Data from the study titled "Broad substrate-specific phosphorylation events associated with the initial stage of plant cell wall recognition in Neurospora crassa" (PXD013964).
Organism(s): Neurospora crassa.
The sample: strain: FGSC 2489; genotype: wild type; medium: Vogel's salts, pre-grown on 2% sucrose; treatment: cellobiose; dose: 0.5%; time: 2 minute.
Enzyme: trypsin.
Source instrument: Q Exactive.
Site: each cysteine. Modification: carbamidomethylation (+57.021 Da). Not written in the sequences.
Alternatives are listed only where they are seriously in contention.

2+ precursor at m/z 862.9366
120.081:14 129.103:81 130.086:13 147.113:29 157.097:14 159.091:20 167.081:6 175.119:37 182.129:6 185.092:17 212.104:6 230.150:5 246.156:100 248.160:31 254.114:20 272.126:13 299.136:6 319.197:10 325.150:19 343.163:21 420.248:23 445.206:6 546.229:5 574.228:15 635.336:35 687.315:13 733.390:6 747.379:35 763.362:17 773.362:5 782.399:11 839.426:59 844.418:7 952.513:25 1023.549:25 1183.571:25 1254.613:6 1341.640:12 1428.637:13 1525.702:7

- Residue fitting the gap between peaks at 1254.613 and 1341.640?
  The gap amounts to 87.027; the matching residue is serine (S) at residue mass 87.032.

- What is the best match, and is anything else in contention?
  KAPSSACALGFSQTATK
ID confidence: 99%

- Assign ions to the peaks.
  y1-H2O (129.103) | y8 (839.426) | y6 (635.336) | y2 (248.160) | y1 (147.113) | y11 (1183.571) | y9 (952.513) | y10 (1023.549) | y4 (420.248) | internal APSS (343.163) | internal PSS-H2O (254.114) | internal PS (185.092) | y15++ (763.362) | internal PSSACA (574.228) | immonium F (120.081) | internal PS-CO (157.097) | y1-NH3 (130.086) | internal PSS (272.126) | y13 (1341.640) | y7 (782.399) | y3 (319.197) | y15 (1525.702) | y12 (1254.613) | b2-H2O (182.129) | internal PS-H2O (167.081) | y2-H2O (230.150) | b8 (773.362)

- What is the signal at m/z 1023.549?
  What appears at m/z 1023.549 is y10, namely the last 10 residues (ALGFSQTATK), charge 1+.

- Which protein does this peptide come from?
  26S proteasome non-ATPase regulatory subunit 3 (rpn-3, Q7S4G9), residues 327 to 343.

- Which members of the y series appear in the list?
  y1, y2, y3, y4, y6, y7, y8, y9, y10, y11, y12, y13 and y15.